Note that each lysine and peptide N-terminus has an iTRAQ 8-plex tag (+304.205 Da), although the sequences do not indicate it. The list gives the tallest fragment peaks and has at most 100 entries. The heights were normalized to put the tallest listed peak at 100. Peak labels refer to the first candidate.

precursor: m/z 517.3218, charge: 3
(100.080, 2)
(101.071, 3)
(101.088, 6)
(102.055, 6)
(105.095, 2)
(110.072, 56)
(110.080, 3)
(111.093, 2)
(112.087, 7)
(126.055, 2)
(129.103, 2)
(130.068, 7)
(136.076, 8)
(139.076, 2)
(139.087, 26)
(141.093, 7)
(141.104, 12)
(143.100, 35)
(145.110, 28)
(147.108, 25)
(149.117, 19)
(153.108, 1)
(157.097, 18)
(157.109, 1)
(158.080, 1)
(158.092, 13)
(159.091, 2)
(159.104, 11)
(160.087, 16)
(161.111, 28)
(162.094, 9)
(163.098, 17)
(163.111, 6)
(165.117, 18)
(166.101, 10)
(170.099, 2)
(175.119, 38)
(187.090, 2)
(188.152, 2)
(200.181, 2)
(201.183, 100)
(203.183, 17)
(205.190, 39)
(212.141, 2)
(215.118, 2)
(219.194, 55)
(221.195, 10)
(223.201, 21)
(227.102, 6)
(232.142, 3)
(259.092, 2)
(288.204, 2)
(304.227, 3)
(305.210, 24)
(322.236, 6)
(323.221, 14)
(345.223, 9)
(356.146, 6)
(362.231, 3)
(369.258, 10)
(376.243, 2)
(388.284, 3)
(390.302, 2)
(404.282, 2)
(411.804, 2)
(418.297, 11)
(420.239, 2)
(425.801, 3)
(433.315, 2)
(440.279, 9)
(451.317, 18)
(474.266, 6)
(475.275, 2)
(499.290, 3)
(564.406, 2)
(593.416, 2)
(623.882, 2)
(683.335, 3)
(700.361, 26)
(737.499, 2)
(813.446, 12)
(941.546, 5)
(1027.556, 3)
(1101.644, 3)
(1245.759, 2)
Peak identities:
175.119  y1
700.361  y6
305.210  cleaved tag
158.092  y1-NH3
813.446  y7
369.258  b1++
345.223  y3
112.087  imm(R-NH3)
102.055  imm(E)
474.266  y4
232.142  y2
425.801  b2++
683.335  y6-NH3
215.118  y2-NH3
157.109  y1-H2O
Proposed peptide: KLPEELGR
Assignment confidence: probable
Mods: only the fixed ones
Chemical formula: C55[13C]14H120N18[15N]2O19
Calculated monoisotopic mass: 1548.9449 Da
Error: -0.9 ppm
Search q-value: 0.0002
From protein: Spectrin beta chain (A0A3Q1EEU2)
Protein positions: 1746-1753
Order not fixed by the main ion series: P3-E4

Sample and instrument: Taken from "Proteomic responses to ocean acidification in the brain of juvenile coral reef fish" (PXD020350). Taxonomy: Acanthochromis polyacanthus. Experimental condition: material: whole brain; time: juvenile, 5 weeks old; extract: protein, tryptic peptides, SCX fractionated; mixed channels: control and elevated CO2 (short-term, long-term, inter-generational) for sensitive and tolerant parental phenotypes. Digestion of the proteins employed trypsin. Spectra from Q Exactive HF.